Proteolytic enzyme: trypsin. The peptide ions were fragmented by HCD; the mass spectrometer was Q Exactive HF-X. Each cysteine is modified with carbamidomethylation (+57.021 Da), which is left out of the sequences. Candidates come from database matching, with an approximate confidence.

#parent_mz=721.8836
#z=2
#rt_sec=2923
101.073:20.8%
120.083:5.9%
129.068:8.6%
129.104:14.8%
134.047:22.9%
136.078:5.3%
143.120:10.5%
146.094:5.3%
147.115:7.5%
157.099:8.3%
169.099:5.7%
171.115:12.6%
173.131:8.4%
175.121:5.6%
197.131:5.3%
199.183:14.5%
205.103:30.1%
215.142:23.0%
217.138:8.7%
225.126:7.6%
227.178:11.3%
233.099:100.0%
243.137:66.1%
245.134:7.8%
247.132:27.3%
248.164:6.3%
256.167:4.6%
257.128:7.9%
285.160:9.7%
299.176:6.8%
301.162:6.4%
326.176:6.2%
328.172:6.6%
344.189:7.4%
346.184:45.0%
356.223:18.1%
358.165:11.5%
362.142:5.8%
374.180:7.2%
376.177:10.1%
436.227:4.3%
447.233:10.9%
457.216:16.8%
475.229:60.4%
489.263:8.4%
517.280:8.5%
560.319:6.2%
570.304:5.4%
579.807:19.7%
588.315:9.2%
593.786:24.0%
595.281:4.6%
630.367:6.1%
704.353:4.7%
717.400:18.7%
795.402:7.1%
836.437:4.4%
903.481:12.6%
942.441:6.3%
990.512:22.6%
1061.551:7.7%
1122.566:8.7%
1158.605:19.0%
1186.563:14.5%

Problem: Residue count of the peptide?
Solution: Length: 14 residues.

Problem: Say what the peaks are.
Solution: 143.12 a2; 171.12 b2; 175.12 y1; 285.16 b3; 436.23 b5-NH3; 517.28 y5; 579.81 y11++; 630.37 y6; 717.40 y7; 903.48 y8; 990.51 y9; 1061.55 y10; 1158.61 y11

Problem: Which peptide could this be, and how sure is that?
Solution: IGNPASWSLAEAAR, 99%

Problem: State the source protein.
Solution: Threonine synthase (CKN69_07980, A0A7Z8G589, Carnobacterium divergens), residues 240 to 253; the same sequence is also encoded elsewhere (other genes: 1).

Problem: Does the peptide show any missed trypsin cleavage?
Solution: Count: 0.

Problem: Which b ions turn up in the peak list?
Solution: b2 and b3.